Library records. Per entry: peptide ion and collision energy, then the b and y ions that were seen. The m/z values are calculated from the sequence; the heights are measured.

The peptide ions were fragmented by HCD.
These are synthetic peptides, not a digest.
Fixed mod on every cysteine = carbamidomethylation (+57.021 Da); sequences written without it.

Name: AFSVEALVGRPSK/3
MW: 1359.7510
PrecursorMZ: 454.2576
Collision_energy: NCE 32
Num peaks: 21
147.113 110 y1
219.113 340 b2
234.145 20 y2
272.664 10 y5^2
306.145 70 b3
322.198 70 y6^2
331.198 140 y3
378.740 110 y7^2
414.259 170 y8^2
478.780 320 y9^2
487.299 50 y4
528.314 160 y10^2
534.256 10 b5
544.320 979 y5
571.830 430 y11^2
643.389 999 y6
645.364 80 y12^2
756.473 500 y7
827.510 490 y8
956.552 430 y9
1055.621 10 y10

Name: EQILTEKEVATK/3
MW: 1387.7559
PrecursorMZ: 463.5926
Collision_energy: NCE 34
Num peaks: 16
147.113 410 y1
248.160 330 y2
258.108 110 b2
319.198 300 y3
338.205 170 y6^2
402.727 100 y7^2
418.266 230 y4
453.251 999 y8^2
509.793 719 y9^2
547.309 360 y5
566.335 210 y10^2
630.364 10 y11^2
675.404 519 y6
804.446 320 y7
905.494 509 y8
1018.578 80 y9

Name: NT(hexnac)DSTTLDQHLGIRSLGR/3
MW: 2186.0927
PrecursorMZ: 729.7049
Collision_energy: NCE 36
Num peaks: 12
175.119 120 y1
345.224 30 y3
432.257 70 y4
568.836 999 y10^2
626.349 120 y11^2
682.891 80 y12^2
733.415 90 y13^2
758.463 20 y7
783.939 90 y14^2
827.455 609 y15^2
884.969 190 y16^2
1136.665 90 y10

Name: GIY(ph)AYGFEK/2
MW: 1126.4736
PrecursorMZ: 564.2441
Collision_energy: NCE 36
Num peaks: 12
147.113 460 y1
171.113 420 b2
276.155 390 y2
414.142 689 b3
423.224 380 y3
480.245 999 y4
485.180 150 b4
535.733 60 y8^2
643.309 649 y5
705.264 20 b6
714.346 549 y6
957.375 949 y7

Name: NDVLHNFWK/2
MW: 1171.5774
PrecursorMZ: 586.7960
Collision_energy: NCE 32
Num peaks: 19
147.113 350 y1
230.077 999 b2
329.146 729 b3
333.192 240 y2
366.185 150 y5^2
422.727 130 y6^2
442.230 40 b4
472.261 210 y7^2
480.261 130 y3
529.775 140 y8^2
579.289 140 b5
594.303 360 y4
693.331 120 b6
731.362 629 y5
840.400 210 b7
844.446 579 y6
943.515 190 y7
1026.479 50 b8
1058.542 50 y8

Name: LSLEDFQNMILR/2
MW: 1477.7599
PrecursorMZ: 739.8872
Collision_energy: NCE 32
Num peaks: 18
175.119 240 y1
201.123 380 b2
288.203 210 y2
314.207 30 b3
401.287 180 y3
443.250 30 b4
532.328 140 y4
558.277 30 b5
639.829 20 y10^2
646.370 370 y5
705.345 10 b6
774.429 450 y6
921.497 619 y7
1036.524 999 y8
1078.487 10 b9
1165.567 859 y9
1278.651 270 y10
1365.683 210 y11

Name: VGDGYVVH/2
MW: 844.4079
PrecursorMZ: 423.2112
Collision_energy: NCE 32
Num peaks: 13
156.077 999 y1
157.097 230 b2
255.145 709 y2
272.124 50 b3
329.146 20 b4
345.166 10 y6^2
354.214 190 y3
492.209 240 b5
517.277 50 y4
574.298 220 y5
591.277 70 b6
689.325 160 y6
746.347 539 y7